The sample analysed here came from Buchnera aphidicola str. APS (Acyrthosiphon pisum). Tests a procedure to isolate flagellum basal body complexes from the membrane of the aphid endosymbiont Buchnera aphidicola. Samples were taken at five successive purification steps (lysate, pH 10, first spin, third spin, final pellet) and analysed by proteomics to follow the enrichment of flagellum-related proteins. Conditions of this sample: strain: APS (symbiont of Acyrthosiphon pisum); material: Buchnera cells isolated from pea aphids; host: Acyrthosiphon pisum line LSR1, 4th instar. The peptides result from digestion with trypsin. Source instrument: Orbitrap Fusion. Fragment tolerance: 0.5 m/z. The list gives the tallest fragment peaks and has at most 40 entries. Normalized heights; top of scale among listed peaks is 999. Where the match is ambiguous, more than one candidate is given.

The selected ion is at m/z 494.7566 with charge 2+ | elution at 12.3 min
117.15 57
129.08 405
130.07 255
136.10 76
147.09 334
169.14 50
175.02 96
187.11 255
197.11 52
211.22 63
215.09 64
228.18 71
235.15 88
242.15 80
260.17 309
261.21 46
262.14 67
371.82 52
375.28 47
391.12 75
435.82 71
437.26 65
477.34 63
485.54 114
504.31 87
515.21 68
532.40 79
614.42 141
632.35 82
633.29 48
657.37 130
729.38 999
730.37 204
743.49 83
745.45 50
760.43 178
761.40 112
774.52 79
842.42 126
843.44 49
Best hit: DVNREDLK [confident, 99%]
Modified residues: none
Elemental formula: C40H69N13O16
Theoretical neutral mass: 987.4985 Da
Explained intensity: 61%
Bond coverage: 6 of 7
Protein match: Signal recognition particle receptor FtsY (ftsY, P57137)
Protein positions: 139-146
Peak identities: 129.08: y1-18, 147.09: y1, 187.11: a2, 197.11: b2-18, 215.09: b2, 242.15: y2-18, 260.17: y2, 375.28: y3, 437.26: y7^2, 504.31: y4, 614.42: b5, 729.38: b6, 730.37: b6 iso1, 774.52: y6, 842.42: b7, 843.44: b7 iso1